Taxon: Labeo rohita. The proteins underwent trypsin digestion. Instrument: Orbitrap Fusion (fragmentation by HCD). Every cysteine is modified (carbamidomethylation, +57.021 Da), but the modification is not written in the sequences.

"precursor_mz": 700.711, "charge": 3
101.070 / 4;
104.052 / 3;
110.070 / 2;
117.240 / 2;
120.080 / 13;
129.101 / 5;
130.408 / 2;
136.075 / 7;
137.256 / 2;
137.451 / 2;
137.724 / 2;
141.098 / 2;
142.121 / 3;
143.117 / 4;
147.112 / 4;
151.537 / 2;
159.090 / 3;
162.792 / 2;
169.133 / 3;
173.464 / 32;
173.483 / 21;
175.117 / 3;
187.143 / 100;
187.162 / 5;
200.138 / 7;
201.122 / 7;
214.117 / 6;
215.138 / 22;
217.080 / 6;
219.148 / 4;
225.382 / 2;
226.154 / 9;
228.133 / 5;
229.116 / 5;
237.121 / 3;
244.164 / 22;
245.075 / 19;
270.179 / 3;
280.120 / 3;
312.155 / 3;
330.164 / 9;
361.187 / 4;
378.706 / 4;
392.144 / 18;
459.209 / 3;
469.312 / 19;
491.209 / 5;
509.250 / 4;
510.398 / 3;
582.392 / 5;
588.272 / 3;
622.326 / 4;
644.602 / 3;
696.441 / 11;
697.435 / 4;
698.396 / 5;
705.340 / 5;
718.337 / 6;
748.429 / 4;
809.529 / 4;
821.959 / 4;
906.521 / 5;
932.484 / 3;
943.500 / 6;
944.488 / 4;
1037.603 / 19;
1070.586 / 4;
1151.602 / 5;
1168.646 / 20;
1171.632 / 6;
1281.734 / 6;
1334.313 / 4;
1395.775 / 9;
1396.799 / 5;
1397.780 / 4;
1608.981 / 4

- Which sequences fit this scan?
  TLDEFVNIMNNLNLPKPK
Confidence: 99%

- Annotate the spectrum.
  147.112: y1; 244.164: y2; 469.312: y4; 582.392: y5; 696.441: y6; 809.529: y7; 1037.603: y9; 1168.646: y10; 1281.734: y11; 1395.775: y12; 698.396: y12 2+; 943.500: y16 2+; 215.138: b2; 330.164: b3; 459.209: b4; 705.340: b6; 932.484: b8; 129.101: y1-H2O; 226.154: y2-H2O; 1151.602: y10-NH3; 312.155: b3-H2O; 588.272: b5-H2O; 187.143: a2; 200.138: int. NI-CO; 201.122: int. LD-CO; 214.117: int. VN; 217.080: int. DE-CO; 228.133: int. NI; 229.116: int. LD; 245.075: int. DE; 361.187: int. FVN; 392.144: int. DEF; 491.209: int. DEFV; 104.052: imm(M); 120.080: imm(F)